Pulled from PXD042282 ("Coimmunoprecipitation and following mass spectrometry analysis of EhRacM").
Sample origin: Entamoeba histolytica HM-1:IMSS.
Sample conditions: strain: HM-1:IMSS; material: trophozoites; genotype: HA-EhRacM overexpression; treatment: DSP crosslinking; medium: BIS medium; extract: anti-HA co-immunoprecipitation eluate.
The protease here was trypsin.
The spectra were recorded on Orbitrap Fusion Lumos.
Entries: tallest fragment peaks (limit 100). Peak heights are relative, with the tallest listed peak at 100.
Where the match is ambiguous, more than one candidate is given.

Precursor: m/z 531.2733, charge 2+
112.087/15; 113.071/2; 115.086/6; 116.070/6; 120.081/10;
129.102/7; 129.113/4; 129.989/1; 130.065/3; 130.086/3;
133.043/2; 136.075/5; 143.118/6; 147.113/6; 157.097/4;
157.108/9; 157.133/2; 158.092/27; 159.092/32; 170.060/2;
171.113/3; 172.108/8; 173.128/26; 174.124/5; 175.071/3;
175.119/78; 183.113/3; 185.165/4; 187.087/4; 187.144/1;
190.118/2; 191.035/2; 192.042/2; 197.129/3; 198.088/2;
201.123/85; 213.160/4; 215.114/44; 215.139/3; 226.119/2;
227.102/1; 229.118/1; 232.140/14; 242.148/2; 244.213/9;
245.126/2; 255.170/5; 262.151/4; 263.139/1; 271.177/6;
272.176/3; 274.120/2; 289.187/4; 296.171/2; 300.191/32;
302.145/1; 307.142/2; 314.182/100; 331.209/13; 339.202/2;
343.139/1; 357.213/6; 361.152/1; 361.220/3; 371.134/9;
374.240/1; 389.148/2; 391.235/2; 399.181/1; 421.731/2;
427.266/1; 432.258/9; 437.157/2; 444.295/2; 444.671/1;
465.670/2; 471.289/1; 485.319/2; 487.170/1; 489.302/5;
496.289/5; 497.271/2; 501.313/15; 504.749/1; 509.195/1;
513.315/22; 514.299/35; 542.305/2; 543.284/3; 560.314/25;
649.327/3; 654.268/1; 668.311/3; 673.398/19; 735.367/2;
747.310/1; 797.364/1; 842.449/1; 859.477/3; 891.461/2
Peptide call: DSWIQAVSR (99%)
Formula: C46H72N14O15
Calculated mass: 1060.5302 Da
Mass error: +1.8 ppm
Matched intensity: 30%
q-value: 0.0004
Protein match: non-specific serine/threonine protein kinase (EHI_138540, A0A8U0WPI4)
Position in protein: 86-94
Protein's organism: Entamoeba histolytica
Measured neutral mass: 1060.532 Da
Annotated peaks: Imm-R-NH3 at 112.087 | Imm-R at 129.113 | y1-H2O+ at 157.108 | y1-NH3+ at 158.092 | Imm-W at 159.092 | a2+ at 175.071 | y1+ at 175.119 | y2-NH3+ at 245.126 | y2+ at 262.151 | a3+ at 361.152 | y3+ at 361.220 | b3-H2O+ at 371.134 | b3+ at 389.148 | y7-NH3++ at 421.731 | y4+ at 432.258 | y5-H2O+ at 542.305 | y5-NH3+ at 543.284 | y5+ at 560.314 | y6+ at 673.398 | y7-NH3+ at 842.449 | y7+ at 859.477